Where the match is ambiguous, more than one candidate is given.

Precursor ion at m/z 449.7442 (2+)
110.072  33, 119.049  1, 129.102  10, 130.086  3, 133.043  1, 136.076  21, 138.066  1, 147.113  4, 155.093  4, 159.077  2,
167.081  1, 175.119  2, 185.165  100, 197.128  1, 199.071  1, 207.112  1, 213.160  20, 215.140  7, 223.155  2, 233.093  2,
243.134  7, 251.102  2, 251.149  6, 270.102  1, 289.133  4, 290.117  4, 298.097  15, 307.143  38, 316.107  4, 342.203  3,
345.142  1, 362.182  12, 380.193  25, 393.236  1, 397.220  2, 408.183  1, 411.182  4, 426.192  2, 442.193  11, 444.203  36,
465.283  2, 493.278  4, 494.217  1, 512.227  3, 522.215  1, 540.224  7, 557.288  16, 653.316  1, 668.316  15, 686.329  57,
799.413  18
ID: VIELHC[Carbamidomethyl]K, high
Formula: C39H67N11O11S
Theoretical neutral mass: 897.4742 Da
Mass error: -0.4 ppm
Share of listed intensity explained: 87%
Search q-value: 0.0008
Precursor neutral mass: 897.474 Da
Ion assignments: imm H at 110.072 | y1-H2O at 129.102 | y1-NH3 at 130.086 | imm C(cam) at 133.043 | y1 at 147.113 | a2 at 185.165 | b2 at 213.160 | int. IE-CO at 215.140 | int. LH-CO at 223.155 | int. IE at 243.134 | int. LH at 251.149 | int. HC[Carbamidomethyl]-CO at 270.102 | y2-H2O at 289.133 | y2-NH3 at 290.117 | int. HC[Carbamidomethyl] at 298.097 | y2 at 307.143 | b3 at 342.203 | int. ELH-H2O at 362.182 | int. ELH at 380.193 | int. LHC[Carbamidomethyl] at 411.182 | y3-H2O at 426.192 | y3 at 444.203 | int. IELH at 493.278 | int. ELHC[Carbamidomethyl] at 540.224 | y4 at 557.288 | y5-H2O at 668.316 | y5 at 686.329 | y6 at 799.413

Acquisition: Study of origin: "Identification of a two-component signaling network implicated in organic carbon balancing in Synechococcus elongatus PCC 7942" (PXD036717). The sample was obtained from Synechococcus elongatus PCC 7942 = FACHB-805. Digestion: trypsin. The instrument in this experiment was Q Exactive. Processing: isotope clusters collapsed and converted to charge 1; other peaks left as measured.